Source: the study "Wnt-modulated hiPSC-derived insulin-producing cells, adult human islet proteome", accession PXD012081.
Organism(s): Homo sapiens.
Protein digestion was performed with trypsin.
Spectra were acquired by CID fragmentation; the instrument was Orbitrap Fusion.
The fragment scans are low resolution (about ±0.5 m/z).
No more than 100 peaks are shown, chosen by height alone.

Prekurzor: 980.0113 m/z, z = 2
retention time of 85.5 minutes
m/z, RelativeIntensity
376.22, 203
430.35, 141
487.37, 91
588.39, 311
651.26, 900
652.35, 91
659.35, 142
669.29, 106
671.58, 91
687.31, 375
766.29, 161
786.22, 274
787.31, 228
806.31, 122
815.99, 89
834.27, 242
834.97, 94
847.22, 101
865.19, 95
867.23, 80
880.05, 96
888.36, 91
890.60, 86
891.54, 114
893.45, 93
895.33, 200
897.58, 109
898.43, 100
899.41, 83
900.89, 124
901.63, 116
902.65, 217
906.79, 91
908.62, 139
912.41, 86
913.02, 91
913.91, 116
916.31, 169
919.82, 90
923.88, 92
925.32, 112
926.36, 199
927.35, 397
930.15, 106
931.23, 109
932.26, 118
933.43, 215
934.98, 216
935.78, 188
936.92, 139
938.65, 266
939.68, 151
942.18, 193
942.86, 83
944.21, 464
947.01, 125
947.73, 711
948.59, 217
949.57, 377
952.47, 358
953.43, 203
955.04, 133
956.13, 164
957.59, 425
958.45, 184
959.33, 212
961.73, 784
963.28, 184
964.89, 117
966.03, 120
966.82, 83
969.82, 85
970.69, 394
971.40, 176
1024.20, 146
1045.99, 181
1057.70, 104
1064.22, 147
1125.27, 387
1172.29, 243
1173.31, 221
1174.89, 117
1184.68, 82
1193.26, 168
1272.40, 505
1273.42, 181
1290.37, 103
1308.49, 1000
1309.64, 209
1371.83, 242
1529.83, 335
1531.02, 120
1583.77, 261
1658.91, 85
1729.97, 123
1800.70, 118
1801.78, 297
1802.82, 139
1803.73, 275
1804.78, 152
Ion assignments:
m/z 376.22: y(1)
m/z 651.26: y(3)
m/z 766.29: y(4)
m/z 895.33: y(5)
m/z 1125.27: y(7)
m/z 1272.40: y(8)
m/z 1529.83: y(11)
m/z 1658.91: y(12)
m/z 430.35: b(2)
m/z 487.37: b(3)
m/z 588.39: b(4)
m/z 687.31: b(5)
m/z 834.27: b(6)
m/z 1308.49: b(10)
m/z 1583.77: b(12)
m/z 669.29: b(5)-H2O
m/z 659.35: a(5)
m/z 970.69: precursor-H2O++
m/z 652.35: y(3) 13C
m/z 1273.42: y(8) 13C
m/z 1309.64: b(10) 13C
m/z 1531.02: y(11) 13C
Peptide: [TMT6plex]-AEGTVFTEEDFQK[TMT6plex] (confidence 0.99)
Modified residues: a TMT 6/10/11-plex tag on the N-terminus and a TMT 6/10/11-plex tag on K13
Elemental formula: C82[13C]8H137N17[15N]2O29
Calculated monoisotopic mass: 1958.0039 Da
Precursor mass error: +2.1 ppm
Share of listed intensity explained: 32%
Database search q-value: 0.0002
Protein match: Active regulator of SIRT1 (RPS19BP1, Q86WX3)
Position in protein: 116-128
Species: Homo sapiens
Observed mass: 1958.008 Da